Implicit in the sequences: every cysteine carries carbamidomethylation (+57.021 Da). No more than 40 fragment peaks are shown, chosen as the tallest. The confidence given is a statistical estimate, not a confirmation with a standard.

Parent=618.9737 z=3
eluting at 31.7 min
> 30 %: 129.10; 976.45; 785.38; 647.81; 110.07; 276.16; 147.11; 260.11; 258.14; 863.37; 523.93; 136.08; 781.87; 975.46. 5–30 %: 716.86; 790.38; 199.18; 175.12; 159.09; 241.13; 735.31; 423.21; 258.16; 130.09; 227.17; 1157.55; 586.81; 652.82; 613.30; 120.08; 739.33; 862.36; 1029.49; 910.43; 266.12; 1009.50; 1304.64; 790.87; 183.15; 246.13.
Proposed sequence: WVHQACLQRWVDEK (very likely)
Molecular formula: C83H123N25O22S | Calculated mass: 1853.8995 Da | Matched intensity: 46% | Measured neutral mass: 1853.899 Da
Annotation:
y1	147.11
y2	276.16
y10	1304.64
y10²⁺	652.82
y11²⁺	716.86
y12²⁺	785.38
y12³⁺	523.93
b3	423.21
b12²⁺	790.38
y1-H2O	129.10
y1-NH3	130.09
b12-NH3²⁺	781.87
a2	258.16
precursor-NH3³⁺	613.30
Imm-H	110.07
Imm-W	159.09

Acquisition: Sample conditions: run type: standard. Fragmentation used: HCD. These are synthetic peptides, not a digest.